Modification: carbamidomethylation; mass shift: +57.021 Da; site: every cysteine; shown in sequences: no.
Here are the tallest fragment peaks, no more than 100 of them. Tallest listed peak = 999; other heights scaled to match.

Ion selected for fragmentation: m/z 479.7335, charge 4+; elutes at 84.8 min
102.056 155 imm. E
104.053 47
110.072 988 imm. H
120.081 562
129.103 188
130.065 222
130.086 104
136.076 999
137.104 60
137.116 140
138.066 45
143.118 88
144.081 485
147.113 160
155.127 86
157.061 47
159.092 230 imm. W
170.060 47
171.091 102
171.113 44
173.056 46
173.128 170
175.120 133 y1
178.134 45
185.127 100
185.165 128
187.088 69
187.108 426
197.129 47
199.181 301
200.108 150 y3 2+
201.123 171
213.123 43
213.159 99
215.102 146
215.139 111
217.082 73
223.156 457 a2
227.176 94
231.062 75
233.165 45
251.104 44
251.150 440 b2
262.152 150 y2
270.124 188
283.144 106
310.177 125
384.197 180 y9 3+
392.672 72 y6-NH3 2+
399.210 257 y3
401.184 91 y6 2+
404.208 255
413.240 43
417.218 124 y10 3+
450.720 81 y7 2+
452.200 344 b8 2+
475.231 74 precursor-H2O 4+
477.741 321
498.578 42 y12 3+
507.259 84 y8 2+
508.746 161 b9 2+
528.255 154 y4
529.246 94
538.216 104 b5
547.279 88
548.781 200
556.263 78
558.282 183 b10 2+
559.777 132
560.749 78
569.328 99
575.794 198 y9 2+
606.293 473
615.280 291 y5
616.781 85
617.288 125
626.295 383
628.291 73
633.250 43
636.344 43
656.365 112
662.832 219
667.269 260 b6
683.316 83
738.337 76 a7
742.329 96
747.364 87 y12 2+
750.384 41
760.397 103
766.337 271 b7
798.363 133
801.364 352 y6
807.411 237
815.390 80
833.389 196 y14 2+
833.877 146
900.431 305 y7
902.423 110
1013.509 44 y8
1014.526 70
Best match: HLGN(+0.98)DEVHIVWSEHSR, high, 99%
Mods: deamidation on N4; Chemical formula: C83H122N26O27; Error: +4.0 ppm; Cleavages seen: 13 of 15; Organism: Homo sapiens; Neutral mass: 1914.905 Da

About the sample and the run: The material is from Homo sapiens. Proteome characterization of organ-confined prostate tumors and adjacent non-malignant prostate tissue from formalin-fixed paraffin-embedded radical prostatectomy specimens. This part holds six samples, each fractionated into six strong anion exchange fractions and quantified against a super-SILAC spike-in standard. Recorded for this sample: material: prostate tissue, FFPE radical prostatectomy; extract: whole cell protein extract, FASP digest; method: super-SILAC spike-in, SAX fractionation, Q Exactive. The digesting enzyme was trypsin. Peptides were fragmented with HCD.